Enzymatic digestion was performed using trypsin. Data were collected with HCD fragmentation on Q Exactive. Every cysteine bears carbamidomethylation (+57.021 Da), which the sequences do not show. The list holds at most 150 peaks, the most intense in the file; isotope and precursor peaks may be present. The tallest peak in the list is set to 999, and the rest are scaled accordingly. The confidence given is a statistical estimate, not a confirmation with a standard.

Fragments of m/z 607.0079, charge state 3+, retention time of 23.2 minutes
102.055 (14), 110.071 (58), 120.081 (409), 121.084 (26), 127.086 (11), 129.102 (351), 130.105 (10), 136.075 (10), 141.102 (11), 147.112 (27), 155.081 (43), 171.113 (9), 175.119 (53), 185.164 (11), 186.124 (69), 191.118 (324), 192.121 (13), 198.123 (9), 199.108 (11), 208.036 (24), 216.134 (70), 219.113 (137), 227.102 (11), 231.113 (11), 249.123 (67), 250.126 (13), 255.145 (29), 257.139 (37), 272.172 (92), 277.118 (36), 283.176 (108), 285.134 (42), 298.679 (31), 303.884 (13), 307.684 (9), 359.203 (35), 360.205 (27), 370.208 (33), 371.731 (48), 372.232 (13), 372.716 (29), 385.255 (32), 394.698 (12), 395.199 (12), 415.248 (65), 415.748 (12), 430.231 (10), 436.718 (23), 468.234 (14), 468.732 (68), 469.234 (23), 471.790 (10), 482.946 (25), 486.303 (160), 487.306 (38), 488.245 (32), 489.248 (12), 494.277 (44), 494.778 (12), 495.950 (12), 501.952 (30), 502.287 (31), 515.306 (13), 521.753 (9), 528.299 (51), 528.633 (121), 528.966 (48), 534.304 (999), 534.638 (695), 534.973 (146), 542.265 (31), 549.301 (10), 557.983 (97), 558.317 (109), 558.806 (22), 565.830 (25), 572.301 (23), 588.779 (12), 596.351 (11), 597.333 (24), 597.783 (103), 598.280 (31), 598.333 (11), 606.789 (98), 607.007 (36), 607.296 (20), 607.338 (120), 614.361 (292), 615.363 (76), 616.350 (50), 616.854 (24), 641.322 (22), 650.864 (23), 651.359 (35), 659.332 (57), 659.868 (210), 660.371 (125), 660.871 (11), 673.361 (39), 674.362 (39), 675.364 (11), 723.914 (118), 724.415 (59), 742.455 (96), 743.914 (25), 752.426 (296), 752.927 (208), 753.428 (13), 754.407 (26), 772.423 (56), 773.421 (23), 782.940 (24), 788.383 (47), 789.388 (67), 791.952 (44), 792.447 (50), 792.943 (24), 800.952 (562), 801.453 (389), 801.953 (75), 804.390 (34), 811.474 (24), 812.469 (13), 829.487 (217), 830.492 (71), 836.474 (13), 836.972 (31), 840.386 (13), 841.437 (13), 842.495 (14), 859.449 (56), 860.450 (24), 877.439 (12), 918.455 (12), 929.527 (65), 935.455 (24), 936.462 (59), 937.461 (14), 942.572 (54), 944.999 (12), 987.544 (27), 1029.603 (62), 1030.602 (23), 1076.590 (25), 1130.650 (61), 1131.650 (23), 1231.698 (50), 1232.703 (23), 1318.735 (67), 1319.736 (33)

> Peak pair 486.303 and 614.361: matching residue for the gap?
The gap equals 128.058 and corresponds to glutamine (Q), which has a residue mass of 128.059.

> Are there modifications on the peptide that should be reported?
No modification to report.

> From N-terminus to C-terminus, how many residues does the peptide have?
Peptide length = 17 residues.

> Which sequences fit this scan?
1) FAPGKSTTSISKQTLPR (99%)

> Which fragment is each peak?
y1 at 175.119 | y2 at 272.172 | y3 at 385.255 | y4 at 486.303 | y5 at 614.361 | y5^2 at 307.684 | y6 at 742.455 | y6^2 at 371.731 | y7 at 829.487 | y7^2 at 415.248 | y8 at 942.572 | y8^2 at 471.790 | y9 at 1029.603 | y9^2 at 515.306 | y10 at 1130.650 | y10^2 at 565.830 | y11 at 1231.698 | y11^2 at 616.350 | y12 at 1318.735 | y12^2 at 659.868 | y13^2 at 723.914 | y14^2 at 752.426 | y14^3 at 501.952 | y15^2 at 800.952 | y15^3 at 534.304 | y16^2 at 836.474 | y16^3 at 557.983 | b2 at 219.113 | b9 at 877.439 | y2-NH3 at 255.145 | y5-H2O at 596.351 | y5-NH3 at 597.333 | y5-H2O^2 at 298.679 | y7-H2O at 811.474 | y12-H2O^2 at 650.864 | y12-NH3^2 at 651.359 | y14-NH3^2 at 743.914 | y15-H2O^2 at 791.952 | y15-NH3^2 at 792.447 | a2 at 191.118 | precursor^3 at 607.007 | int. PG-CO at 127.086 | int. PG at 155.081 | int. GK at 186.124 | int. KS-H2O at 198.123 | int. KS at 216.134 | int. PGK at 283.176 | int. PGKS at 370.208 | int. PGKSTT at 572.301 | imm(F) at 120.081 | imm(F) 13C at 121.084 | a2 13C at 192.121 | y6^2 13C at 372.232 | y7^2 13C at 415.748 | y4 13C at 487.306 | y14^3 13C at 502.287 | y15^3 13C at 534.638 | y15^3 13C2 at 534.973 | y16^3 13C at 558.317 | y5-NH3 13C at 598.333 | y5 13C at 615.363 | y11^2 13C at 616.854 | y12^2 13C at 660.371 | y12^2 13C2 at 660.871 | y13^2 13C at 724.415 | y14^2 13C at 752.927 | y14^2 13C2 at 753.428 | y15-NH3^2 13C at 792.943 | y15^2 13C at 801.453 | y15^2 13C2 at 801.953 | y7 13C at 830.492 | y9 13C at 1030.602 | y10 13C at 1131.650 | y11 13C at 1232.703 | y12 13C at 1319.736